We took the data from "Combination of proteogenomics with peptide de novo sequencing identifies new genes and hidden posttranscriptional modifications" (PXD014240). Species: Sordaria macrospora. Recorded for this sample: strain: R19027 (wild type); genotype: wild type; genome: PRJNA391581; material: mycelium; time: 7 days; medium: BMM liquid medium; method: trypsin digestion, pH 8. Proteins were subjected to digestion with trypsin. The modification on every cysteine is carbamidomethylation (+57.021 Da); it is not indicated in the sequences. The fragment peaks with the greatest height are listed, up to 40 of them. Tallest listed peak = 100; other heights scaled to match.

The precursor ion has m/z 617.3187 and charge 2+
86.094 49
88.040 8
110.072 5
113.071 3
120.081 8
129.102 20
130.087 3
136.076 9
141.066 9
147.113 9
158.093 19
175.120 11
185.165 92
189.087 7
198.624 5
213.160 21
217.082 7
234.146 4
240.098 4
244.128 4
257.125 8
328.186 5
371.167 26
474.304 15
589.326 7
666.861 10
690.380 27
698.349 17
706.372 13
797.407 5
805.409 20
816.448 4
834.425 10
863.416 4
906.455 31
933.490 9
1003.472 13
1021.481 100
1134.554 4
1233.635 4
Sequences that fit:
1) VIDTDTDTVVR (confidence 99%)
Mods: none; Chemical formula: C51H88N14O21; Theoretical neutral mass: 1232.6248 Da; Cleavages seen: 8 of 10; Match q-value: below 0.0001; Organism: Sordaria macrospora; Order taken from the database: T8-V10
Marked peaks: 175.120 y1 | 474.304 y4 | 589.326 y5 | 690.380 y6 | 805.409 y7 | 906.455 y8 | 1021.481 y9 | 1134.554 y10 | 213.160 b2 | 328.186 b3 | 158.093 y1-NH3 | 1003.472 y9-H2O | 185.165 a2 | 1233.635 p | 189.087 internal-DT-CO | 217.082 internal-DT | 86.094 L/I immonium | 88.040 D immonium